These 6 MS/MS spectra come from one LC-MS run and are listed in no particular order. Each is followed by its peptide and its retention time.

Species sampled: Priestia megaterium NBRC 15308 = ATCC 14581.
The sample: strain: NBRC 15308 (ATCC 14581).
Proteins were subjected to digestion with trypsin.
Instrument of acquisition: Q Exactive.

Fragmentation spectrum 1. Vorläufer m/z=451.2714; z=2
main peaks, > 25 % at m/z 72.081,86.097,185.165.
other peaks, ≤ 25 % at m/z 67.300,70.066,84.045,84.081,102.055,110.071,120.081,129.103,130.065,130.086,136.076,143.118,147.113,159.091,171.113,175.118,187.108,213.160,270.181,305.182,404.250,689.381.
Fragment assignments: {"y1+": 147.113, "y3+": 305.182, "y4+": 404.250, "y7+": 689.381, "b2+": 213.160, "b3+": 270.181, "y1-H2O+": 129.103, "y1-NH3+": 130.086, "a2+": 185.165, "internal LG-CO": 143.118, "internal LG": 171.113, "Imm-V": 72.081, "Imm-K-NH3": 84.081, "Imm-L/I": 86.097}
Plausible peptides:
1. VLGLDVGTK | 99%
RT: 47.6 min

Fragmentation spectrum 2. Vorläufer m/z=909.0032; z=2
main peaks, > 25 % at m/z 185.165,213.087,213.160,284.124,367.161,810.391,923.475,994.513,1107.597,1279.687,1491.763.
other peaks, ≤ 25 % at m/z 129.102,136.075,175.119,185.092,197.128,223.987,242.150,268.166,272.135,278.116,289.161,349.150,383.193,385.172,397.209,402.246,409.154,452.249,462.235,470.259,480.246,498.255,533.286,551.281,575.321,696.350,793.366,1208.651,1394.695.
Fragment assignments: {"y1+": 175.119, "y2+": 289.161, "y3+": 402.246, "y4+": 533.286, "y5+": 696.350, "y6+": 810.391, "y7+": 923.475, "y8+": 994.513, "y9+": 1107.597, "y10+": 1208.651, "y11+": 1279.687, "y13+": 1491.763, "b2+": 213.160, "y2-NH3+": 272.135, "y6-NH3+": 793.366, "a2+": 185.165, "internal PD-CO": 185.092, "internal PD": 213.087, "internal PDA": 284.124, "internal PDAT": 385.172, "internal LPDA": 397.209, "internal NYM": 409.154, "internal ALNY": 462.235, "internal PDATI": 498.255, "Imm-Y": 136.075}
Plausible peptides:
1. VILPDATIALNYMLNR | 99%
RT: 103.8 min

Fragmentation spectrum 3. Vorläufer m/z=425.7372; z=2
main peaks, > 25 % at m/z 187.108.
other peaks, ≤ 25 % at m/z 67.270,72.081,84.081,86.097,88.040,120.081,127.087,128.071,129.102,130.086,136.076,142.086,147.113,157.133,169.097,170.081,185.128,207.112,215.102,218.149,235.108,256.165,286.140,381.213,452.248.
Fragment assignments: {"y1+": 147.113, "y2+": 218.149, "y3+": 381.213, "y4+": 452.248, "b2+": 215.102, "b3+": 286.140, "y1-H2O+": 129.102, "y1-NH3+": 130.086, "a1+": 88.040, "a2+": 187.108, "internal AL-CO": 157.133, "internal AL": 185.128, "internal AY-CO": 207.112, "internal AY": 235.108, "internal ALA": 256.165, "Imm-V": 72.081, "Imm-K-NH3": 84.081, "Imm-L/I": 86.097, "Imm-Y": 136.076}
Plausible peptides:
1. DVALAYAK | 99%
RT: 31.9 min

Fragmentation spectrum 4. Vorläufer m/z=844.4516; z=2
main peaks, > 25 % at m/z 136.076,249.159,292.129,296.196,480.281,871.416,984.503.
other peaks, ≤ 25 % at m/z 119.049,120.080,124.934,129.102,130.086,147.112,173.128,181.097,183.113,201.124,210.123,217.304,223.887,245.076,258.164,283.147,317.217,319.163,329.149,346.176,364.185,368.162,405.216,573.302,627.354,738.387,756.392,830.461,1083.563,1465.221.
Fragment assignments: {"y1+": 147.112, "y3+": 317.217, "y4+": 480.281, "y5+": 627.354, "y6+": 756.392, "y7+": 871.416, "y8+": 984.503, "y9+": 1083.563, "b2+": 201.124, "y1-H2O+": 129.102, "y1-NH3+": 130.086, "y6-H2O+": 738.387, "b2-H2O+": 183.113, "b3-H2O+": 296.196, "a2+": 173.128, "internal DE": 245.076, "internal YQ": 292.129, "internal SLY-H2O": 346.176, "internal SLY": 364.185, "internal FYG": 368.162, "internal LYQ": 405.216, "Imm-F": 120.080, "Imm-Y": 136.076}
Plausible peptides:
1. ISLYQVLDEFYGLK | 99%
RT: 108.2 min

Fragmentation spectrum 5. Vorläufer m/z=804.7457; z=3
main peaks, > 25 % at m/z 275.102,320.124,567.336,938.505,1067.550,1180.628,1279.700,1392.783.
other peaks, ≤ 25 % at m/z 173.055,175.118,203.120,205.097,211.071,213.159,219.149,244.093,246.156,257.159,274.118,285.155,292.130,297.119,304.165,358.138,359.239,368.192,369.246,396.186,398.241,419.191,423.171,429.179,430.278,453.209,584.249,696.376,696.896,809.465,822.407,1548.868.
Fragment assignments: {"y1+": 175.118, "y2+": 246.156, "y3+": 359.239, "y4+": 430.278, "y5+": 567.336, "y6+": 696.376, "y7+": 809.465, "y8+": 938.505, "y9+": 1067.550, "y10+": 1180.628, "y11+": 1279.700, "y12+": 1392.783, "y12++": 696.896, "y14+": 1548.868, "b2+": 173.055, "b3+": 320.124, "b4+": 419.191, "a3+": 292.130, "internal GF": 205.097, "internal VI": 213.159, "internal GEG": 244.093, "internal GAGV": 285.155, "internal GFV": 304.165, "internal GVIV": 369.246}
Plausible peptides:
1. DGFVMGEGAGVIVLEELEHALAR | 99%
RT: 109.6 min

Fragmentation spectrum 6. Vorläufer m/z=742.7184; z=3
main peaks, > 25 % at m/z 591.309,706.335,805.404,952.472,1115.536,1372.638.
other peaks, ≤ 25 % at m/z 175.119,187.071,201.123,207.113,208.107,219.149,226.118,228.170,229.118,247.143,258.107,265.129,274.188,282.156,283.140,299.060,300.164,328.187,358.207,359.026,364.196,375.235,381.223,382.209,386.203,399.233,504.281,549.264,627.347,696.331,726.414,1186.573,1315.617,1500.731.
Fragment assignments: {"y1+": 175.119, "y2+": 274.188, "y3+": 375.235, "y4+": 504.281, "y5+": 591.309, "y6+": 706.335, "y7+": 805.404, "y8+": 952.472, "y9+": 1115.536, "y10+": 1186.573, "y11+": 1315.617, "y12+": 1372.638, "y13+": 1500.731, "b3+": 300.164, "b4+": 399.233, "b6+": 627.347, "b7+": 726.414, "y3-NH3+": 358.207, "y9-H2O++": 549.264, "b3-H2O+": 282.156, "b3-NH3+": 283.140, "b4-H2O+": 381.223, "b4-NH3+": 382.209, "internal GE": 187.071, "internal TV": 201.123, "internal FV-CO": 219.149, "internal KV": 228.170, "internal DI": 229.118, "internal FV": 247.143, "internal GEA": 258.107, "internal VDI": 328.187, "internal KGEA": 386.203}
Plausible peptides:
1. GNKVDIVKGEAYFVDSETVR | 99%
RT: 55.5 min